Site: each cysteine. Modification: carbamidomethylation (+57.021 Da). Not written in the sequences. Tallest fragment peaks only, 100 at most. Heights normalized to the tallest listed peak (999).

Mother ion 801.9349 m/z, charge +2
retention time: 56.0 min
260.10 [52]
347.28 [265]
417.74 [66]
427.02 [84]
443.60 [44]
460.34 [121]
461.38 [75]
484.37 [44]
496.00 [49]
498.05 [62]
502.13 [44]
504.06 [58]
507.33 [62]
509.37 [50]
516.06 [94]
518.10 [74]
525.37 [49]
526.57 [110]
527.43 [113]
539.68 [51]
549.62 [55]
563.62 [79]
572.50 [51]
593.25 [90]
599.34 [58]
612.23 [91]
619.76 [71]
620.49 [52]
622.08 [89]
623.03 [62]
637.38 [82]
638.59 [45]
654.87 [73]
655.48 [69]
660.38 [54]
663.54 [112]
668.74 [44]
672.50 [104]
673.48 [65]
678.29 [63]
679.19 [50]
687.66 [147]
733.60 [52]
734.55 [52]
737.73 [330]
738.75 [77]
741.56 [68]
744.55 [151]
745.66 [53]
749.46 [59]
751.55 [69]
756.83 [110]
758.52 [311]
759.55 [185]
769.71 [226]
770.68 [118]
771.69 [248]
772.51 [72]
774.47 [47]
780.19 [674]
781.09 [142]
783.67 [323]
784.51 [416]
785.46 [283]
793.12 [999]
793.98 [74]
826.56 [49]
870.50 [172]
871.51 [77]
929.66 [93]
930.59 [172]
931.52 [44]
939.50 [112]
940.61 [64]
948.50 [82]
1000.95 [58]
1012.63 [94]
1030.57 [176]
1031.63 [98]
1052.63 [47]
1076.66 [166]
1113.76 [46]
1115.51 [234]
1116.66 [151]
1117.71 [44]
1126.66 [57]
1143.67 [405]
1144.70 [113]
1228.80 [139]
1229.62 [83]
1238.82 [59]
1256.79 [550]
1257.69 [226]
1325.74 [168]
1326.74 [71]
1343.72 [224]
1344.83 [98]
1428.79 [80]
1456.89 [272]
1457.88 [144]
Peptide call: EVAARGANTCIISLK, 0.99
Mods: only the fixed ones; Calculated mass: 1601.8559 Da; Bonds covered: 9 of 14; From protein: Glutamine--fructose-6-phosphate aminotransferase [isomerizing] (glmS, P0CI73); Position in protein: 531-545; Taxon: Bacillus subtilis; Measured neutral mass: 1601.855 Da
Explained peaks:
347.28 → y3
460.34 → y4
733.60 → y6
948.50 → y8
1076.66 → y10
737.73 → y14^2
527.43 → b5
655.48 → b7
870.50 → b9
1030.57 → b10
516.06 → b10^2
1143.67 → b11
1256.79 → b12
1343.72 → b13
672.50 → b13^2
1456.89 → b14
930.59 → y8-H2O
509.37 → b5-H2O
637.38 → b7-H2O
751.55 → b8-H2O
1012.63 → b10-H2O
1126.66 → b11-NH3
1238.82 → b12-H2O
1325.74 → b13-H2O
793.12 → precursor-H2O^2
871.51 → b9 M+1
1031.63 → b10 M+1
1144.70 → b11 M+1
1257.69 → b12 M+1
1344.83 → b13 M+1
1457.88 → b14 M+1

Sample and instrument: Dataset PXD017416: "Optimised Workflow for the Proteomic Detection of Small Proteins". The specimen is from Bacillus subtilis subsp. subtilis str. 168. Sample conditions: strain: 168 trp+; material: cells; extract: Lys-C digest; method: LTQ Orbitrap Elite, CID. Fragmentation = CID. Fragments were measured at unit resolution, so match them within 0.5 m/z.